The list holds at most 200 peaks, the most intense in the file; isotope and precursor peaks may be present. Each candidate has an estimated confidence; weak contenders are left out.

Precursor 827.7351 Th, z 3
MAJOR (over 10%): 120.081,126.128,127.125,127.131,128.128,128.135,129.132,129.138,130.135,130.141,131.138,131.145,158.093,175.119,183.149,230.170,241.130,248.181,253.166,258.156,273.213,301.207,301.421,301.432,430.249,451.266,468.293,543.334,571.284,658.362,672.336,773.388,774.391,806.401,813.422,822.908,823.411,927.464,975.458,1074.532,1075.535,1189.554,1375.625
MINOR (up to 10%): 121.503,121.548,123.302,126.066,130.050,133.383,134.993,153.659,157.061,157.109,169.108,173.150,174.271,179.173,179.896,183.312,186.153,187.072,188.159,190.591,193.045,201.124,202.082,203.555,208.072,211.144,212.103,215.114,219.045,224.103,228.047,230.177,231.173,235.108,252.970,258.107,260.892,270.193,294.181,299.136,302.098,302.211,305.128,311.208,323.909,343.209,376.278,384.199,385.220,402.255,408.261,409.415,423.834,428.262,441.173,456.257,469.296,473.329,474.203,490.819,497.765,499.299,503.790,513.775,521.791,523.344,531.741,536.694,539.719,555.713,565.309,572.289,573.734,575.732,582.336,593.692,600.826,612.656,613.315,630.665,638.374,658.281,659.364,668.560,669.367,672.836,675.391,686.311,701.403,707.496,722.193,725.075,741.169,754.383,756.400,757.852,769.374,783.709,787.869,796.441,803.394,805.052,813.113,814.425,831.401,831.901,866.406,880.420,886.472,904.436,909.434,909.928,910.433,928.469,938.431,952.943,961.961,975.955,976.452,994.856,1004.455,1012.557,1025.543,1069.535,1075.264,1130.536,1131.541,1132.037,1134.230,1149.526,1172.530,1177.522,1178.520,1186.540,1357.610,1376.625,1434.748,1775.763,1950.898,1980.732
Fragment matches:
y1 +R: 175.119
b1 +[TMT6plex]-A: 301.207
b2 +E: 430.249
b3 +L: 543.334
b4 +D: 658.362
b5 +D: 773.388
b6 +L: 886.472
b7^2 +R: 521.791
b10^2 +GED: 672.336
b13^2 +FNG: 831.401
b16^2 +SSN: 975.458
y1-18: 157.109
y1-17: 158.093
y2-64: 258.156
y2-17: 305.128
y4-64: 468.293
y5-64: 582.336
y6-64: 669.367
y7-64: 756.400
y8-64: 813.422
y9-64: 927.464
y10-64: 1074.532
y11-64: 1189.554
y13-64: 1375.625
b7-17: 1025.543
b14-17^2: 866.406
b15-18^2: 909.434
b15-17^2: 909.928
a1: 273.213
a2: 402.255
precursor-64^3: 806.401
internal SNP: 299.136
internal GED: 302.098
internal DLR: 385.220
internal LRGE: 456.257
F immonium: 120.081
tag ion: 230.170
reporter: 126.128
reporter: 127.125
reporter: 127.131
reporter: 128.128
reporter: 128.135
reporter: 129.132
reporter: 129.138
reporter: 130.135
reporter: 130.141
reporter: 131.138
reporter: 131.145
tag ion M+1: 231.173
y4-64 M+1: 469.296
b4 M+1: 659.364
b10^2 M+1: 672.836
b5 M+1: 774.391
y8-64 M+1: 814.425
b13^2 M+1: 831.901
b15-17^2 M+1: 910.433
y9-64 M+1: 928.469
b16^2 M+1: 975.955
b16^2 M+2: 976.452
y10-64 M+1: 1075.535
y13-64 M+1: 1376.625
Top candidate: [TMT6plex]-AELDDLRGEDFNGSSNPLM[Oxidation]R
Reliability: 99%
Close rivals: nothing close
Modifications: a TMT 6/10/11-plex tag on the N-terminus and oxidation on M19; Formula: C100[13C]4H166N29[15N]O38S; Error: +1.2 ppm; Explained intensity: 70%; Protein match: Microtubule cross-linking factor 3 (Mtcl3, Q6NZL0); Residues: 615-634; Observed mass: 2480.183 Da

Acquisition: The sample under study is from Mus musculus. Sample conditions: run type: fraction series; material: hippocampus; time: 12 months of age; extract: RIPA-insoluble fraction (8 M urea, 2% SDS); tmt mix: wild type and N40K transgenic; fraction: 30. Digestion protease: trypsin. Fragmentation: HCD; instrument: Q Exactive HF.